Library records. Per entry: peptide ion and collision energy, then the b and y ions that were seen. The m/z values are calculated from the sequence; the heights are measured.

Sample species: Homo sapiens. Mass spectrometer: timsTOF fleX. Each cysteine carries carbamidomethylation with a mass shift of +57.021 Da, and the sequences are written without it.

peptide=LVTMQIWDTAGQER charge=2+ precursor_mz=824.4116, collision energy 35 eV
304.162  1188 <y2>
314.207  247 <b3>
432.220  842 <y3>
445.248  1609 <b4>
489.242  3342 <y4>
560.279  247 <y5>
573.307  2302 <b5>
661.326  4009 <y6>
686.391  4900 <b6>
776.353  4951 <y7>
872.470  1732 <b7>
962.433  10000 <y8>
987.497  1559 <b8>
1075.517  2822 <y9>
1088.545  693 <b9>
1159.582  891 <b10>
1203.575  1906 <y10>
1334.616  941 <y11>
1344.662  594 <b12>
1435.663  495 <y12>
1473.704  470 <b13>

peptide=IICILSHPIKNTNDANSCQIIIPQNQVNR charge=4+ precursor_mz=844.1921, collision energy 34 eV
387.206  2888 <b3>
428.225  5332 <y7^2>
484.767  7188 <y8^2>
500.290  815 <b4>
516.289  1482 <y4>
613.374  4148 <b5>
630.332  1704 <y5>
758.390  4666 <y6>
855.443  10000 <y7>
902.972  3999 <b16^2>
946.488  5186 <b17^2>
968.527  4519 <y8>
1026.504  3777 <b18^2>
1047.602  3999 <b9>
1081.611  2742 <y9>
1090.533  4443 <b19^2>
1147.075  1555 <b20^2>
1203.617  6592 <b21^2>
1260.159  2742 <b22^2>
1322.754  2593 <y11>
1683.859  667 <y14>

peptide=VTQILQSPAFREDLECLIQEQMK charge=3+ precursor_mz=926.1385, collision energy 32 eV
442.266  6572 <b4>
555.350  9287 <b5>
646.323  9429 <y10^2>
663.313  7002 <y5>
683.409  5430 <b6>
770.441  3713 <b7>
1047.503  10000 <y17^2>
1049.512  3428 <y8>
1057.551  7715 <b18^2>
1111.533  3286 <y18^2>
1121.580  3999 <b19^2>
1168.075  9570 <y19^2>
1186.102  7998 <b20^2>
1224.617  5713 <y20^2>

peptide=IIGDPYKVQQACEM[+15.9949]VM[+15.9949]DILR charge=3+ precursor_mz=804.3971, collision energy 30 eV
399.224  1219 <b4>
516.314  8169 <y4>
571.814  8291 <b10^2>
599.767  10000 <y9^2>
607.332  8291 <b11^2>
659.340  8413 <b6>
663.349  3901 <y5>
687.348  7559 <b12^2>
762.418  6343 <y6>
787.435  4390 <b7>
886.503  5122 <b8>
909.453  6587 <y7>
948.439  4634 <b16^2>
1006.984  6099 <y16^2>
1038.496  2805 <y8>
1062.494  4756 <b18^2>
1064.497  5854 <y17^2>
1093.008  9146 <y18^2>
1119.036  3779 <b19^2>
1142.620  3416 <b10>
1149.550  6099 <y19^2>
1198.526  4023 <y9>
1269.564  4512 <y10>

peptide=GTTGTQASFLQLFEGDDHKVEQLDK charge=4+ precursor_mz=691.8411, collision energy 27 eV
418.193  3823 <b5>
430.248  4192 <y7^2>
546.252  2427 <b6>
617.289  3235 <b7>
632.325  2869 <y5>
642.315  4558 <y11^2>
706.836  2793 <y12^2>
731.393  3970 <y6>
780.370  10000 <y13^2>
836.912  5000 <y14^2>
851.389  1838 <b9>
900.942  7354 <y15^2>
957.484  5366 <y16^2>
964.473  1471 <b10>
1031.018  3823 <y17^2>
1074.534  5073 <y18^2>
1092.532  2646 <b11>
1110.053  7866 <y19^2>
1412.665  1912 <y12>

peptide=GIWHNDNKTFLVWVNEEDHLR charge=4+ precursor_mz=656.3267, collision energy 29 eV
456.712  7319 <y7^2>
506.246  804 <y8^2>
533.757  6694 <b9^2>
599.286  5981 <y9^2>
648.820  5181 <y10^2>
663.833  10000 <b11^2>
669.331  2053 <y5>
705.362  5356 <y11^2>
713.367  5981 <b12^2>
723.321  3660 <b6>
798.374  2947 <y6>
829.420  5000 <y13^2>
837.364  5356 <b7>
855.941  1161 <b14^2>
912.417  5356 <y7>
965.459  2233 <b8>
1011.485  3394 <y8>

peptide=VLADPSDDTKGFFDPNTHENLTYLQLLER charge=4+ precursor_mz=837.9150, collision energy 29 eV
399.224  4570 <b4>
496.277  857 <b5>
530.330  5713 <y4>
754.849  2571 <b14^2>
771.472  5332 <y6>
813.362  5903 <b8>
914.410  3999 <b9>
920.981  4380 <y15^2>
934.536  7144 <y7>
978.495  10000 <y16^2>
1035.583  3428 <y8>
1042.505  857 <b10>
1154.074  5239 <y19^2>

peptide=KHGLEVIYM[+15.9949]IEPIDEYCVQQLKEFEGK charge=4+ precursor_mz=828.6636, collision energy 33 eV
389.235  2529 <b7^2>
436.267  1165 <b4>
470.766  2771 <b8^2>
544.284  2932 <b9^2>
565.309  2690 <b5>
600.826  3655 <b10^2>
609.288  2249 <y5>
664.378  2690 <b6>
665.347  5864 <b11^2>
683.345  2329 <y11^2>
713.874  2971 <b12^2>
737.383  2208 <y6>
764.877  4216 <y12^2>
770.416  3613 <b13^2>
777.462  2571 <b7>
827.929  2852 <b14^2>
829.398  10000 <y13^2>
850.467  1205 <y7>
886.912  2852 <y14^2>
892.450  2329 <b15^2>
940.525  1366 <b8>
943.454  1405 <y15^2>
991.980  6987 <y16^2>
1056.501  3013 <y17^2>
1087.560  723 <b9>
1103.532  1366 <b18^2>
1106.584  442 <y9>
1113.043  2129 <y18^2>
1186.561  884 <y19^2>
1200.645  763 <b10>
1268.093  923 <y20^2>
1329.687  763 <b11>
1365.683  361 <y11>

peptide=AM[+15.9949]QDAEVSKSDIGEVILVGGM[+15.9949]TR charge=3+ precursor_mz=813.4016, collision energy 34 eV
423.202  4421 <y3>
480.223  429 <y4>
481.279  3047 <y9^2>
537.245  10000 <y5>
574.311  2617 <y11^2>
589.753  3562 <b11^2>
636.313  5366 <y6>
662.245  901 <b6>
739.327  2791 <b14^2>
749.397  2103 <y7>
761.313  2617 <b7>
788.862  5410 <b15^2>
795.930  2661 <y15^2>
845.404  3992 <b16^2>
848.345  1931 <b8>
862.482  1846 <y8>
901.946  2661 <b17^2>
951.480  4763 <b18^2>
961.550  429 <y9>
976.440  1073 <b9>
979.991  3005 <b19^2>
989.020  3132 <y19^2>
1008.501  1846 <b20^2>
1046.533  2446 <y20^2>
1090.593  1846 <y10>
1110.562  1888 <y21^2>
1147.614  2318 <y11>
1178.499  1202 <b11>
1291.583  2705 <b12>
1477.647  1545 <b14>
1576.716  386 <b15>